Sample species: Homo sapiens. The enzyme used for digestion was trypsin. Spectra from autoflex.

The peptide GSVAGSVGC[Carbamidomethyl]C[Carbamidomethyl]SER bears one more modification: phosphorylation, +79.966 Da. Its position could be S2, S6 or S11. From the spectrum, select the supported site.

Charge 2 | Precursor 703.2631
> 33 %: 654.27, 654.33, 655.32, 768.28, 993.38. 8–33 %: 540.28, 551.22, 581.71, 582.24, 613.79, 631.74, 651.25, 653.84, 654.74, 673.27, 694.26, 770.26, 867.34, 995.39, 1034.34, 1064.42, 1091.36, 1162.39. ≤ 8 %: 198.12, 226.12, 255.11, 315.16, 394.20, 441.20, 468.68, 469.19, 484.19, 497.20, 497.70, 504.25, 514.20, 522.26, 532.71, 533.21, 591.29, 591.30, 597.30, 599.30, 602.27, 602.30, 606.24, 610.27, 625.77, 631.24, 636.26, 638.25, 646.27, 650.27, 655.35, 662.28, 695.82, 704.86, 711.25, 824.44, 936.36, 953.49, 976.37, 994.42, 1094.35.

Putting the modification on S6 matches y10^2+ at 581.71, y9 at 1091.36 and y10 at 1162.39; putting it on S2 does not. Evidence: y4 at 551.22, y6 at 768.28 and y7 at 867.34. Fits S6. Does not fit S11. The peptide is GSVAGS[Phospho]VGC[Carbamidomethyl]C[Carbamidomethyl]SER; the site is S6.

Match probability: 99%
Ion assignments: 226.12 -> b3-H2O; 315.16 -> b4; 441.20 -> b6-H3PO4; 468.68 -> y8-H3PO4^2+; 469.19 -> y8-H3PO4^2+ iso1; 497.20 -> y9-H3PO4^2+; 532.71 -> y10-H3PO4^2+; 533.21 -> y4-H2O; 540.28 -> b7-H3PO4; 551.22 -> y4; 581.71 -> y10^2+; 582.24 -> y11-H3PO4^2+; 597.30 -> b8-H3PO4; 625.77 -> y12-H3PO4^2+; 631.24 -> y11^2+; 638.25 -> b7; 654.27 -> precursor-H3PO4^2+; 694.26 -> precursor-H2O^2+; 711.25 -> y5; 768.28 -> y6; 867.34 -> y7; 936.36 -> y8-H3PO4; 993.38 -> y9-H3PO4; 1034.34 -> y8; 1064.42 -> y10-H3PO4; 1091.36 -> y9; 1162.39 -> y10